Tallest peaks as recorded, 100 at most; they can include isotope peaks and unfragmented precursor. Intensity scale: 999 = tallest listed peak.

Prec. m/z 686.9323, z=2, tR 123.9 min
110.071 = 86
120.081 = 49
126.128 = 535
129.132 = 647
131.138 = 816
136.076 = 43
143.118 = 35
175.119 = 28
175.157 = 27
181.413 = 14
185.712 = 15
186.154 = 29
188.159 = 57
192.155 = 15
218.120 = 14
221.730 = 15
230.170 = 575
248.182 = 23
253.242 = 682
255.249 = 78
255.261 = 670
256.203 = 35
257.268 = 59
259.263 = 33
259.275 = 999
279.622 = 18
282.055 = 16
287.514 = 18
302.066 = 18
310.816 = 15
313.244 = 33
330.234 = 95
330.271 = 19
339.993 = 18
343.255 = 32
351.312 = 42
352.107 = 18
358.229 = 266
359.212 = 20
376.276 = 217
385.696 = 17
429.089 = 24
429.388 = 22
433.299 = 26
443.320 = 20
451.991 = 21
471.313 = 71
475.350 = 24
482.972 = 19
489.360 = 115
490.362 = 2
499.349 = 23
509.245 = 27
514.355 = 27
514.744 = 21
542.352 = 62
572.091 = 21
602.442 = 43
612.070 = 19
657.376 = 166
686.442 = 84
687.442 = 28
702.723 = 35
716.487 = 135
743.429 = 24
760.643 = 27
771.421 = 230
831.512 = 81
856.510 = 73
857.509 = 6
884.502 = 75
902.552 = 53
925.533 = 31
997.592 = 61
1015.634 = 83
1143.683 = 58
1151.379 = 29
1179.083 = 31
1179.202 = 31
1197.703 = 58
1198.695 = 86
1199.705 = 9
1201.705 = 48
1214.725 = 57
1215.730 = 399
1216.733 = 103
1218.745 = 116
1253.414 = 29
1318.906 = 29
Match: [+229.1629]-QLADNLLK[+229.1629]
Confidence: firm
PTMs: a TMT 6/10/11-plex tag on the N-terminus and a TMT 6/10/11-plex tag on K8; Chemical formula: C56[13C]8H111N13[15N]2O17; Calculated mass: 1371.8491 Da; Precursor mass error: +0.7 ppm; Cleavages seen: 7 of 7; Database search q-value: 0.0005; Protein's organism: Mytilus galloprovincialis; Stretches of unproven order: none
Annotated peaks: 126.128 tag reporter | 129.132 tag reporter | 131.138 tag reporter | 230.170 whole tag | 330.234 a1 | 358.229 b1 | 376.276 y1 | 443.320 a2 | 471.313 b2 | 489.360 y2 | 490.362 y2 isotope | 514.355 a3 | 542.352 b3 | 602.442 y3 | 657.376 b4 | 716.487 y4 | 743.429 a5 | 771.421 b5 | 831.512 y5 | 856.510 a6 | 857.509 a6 isotope | 884.502 b6 | 902.552 y6 | 997.592 b7 | 1015.634 y7

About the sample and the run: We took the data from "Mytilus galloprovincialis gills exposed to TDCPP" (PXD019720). Material from Mytilus galloprovincialis was analysed. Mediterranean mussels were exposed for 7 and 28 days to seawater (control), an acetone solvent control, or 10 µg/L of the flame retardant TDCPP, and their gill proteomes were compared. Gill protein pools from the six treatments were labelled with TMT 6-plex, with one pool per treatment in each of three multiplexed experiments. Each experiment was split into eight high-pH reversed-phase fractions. Sample details: run type: fraction series; material: gills; mixed conditions: control, solvent control (acetone) and TDCPP 10 µg/L at 7 and 28 days; extract: high pH reversed-phase peptide fraction; fraction: fraction 5. Protease for the digest: trypsin. Measurements were performed with LTQ Orbitrap Elite as the instrument.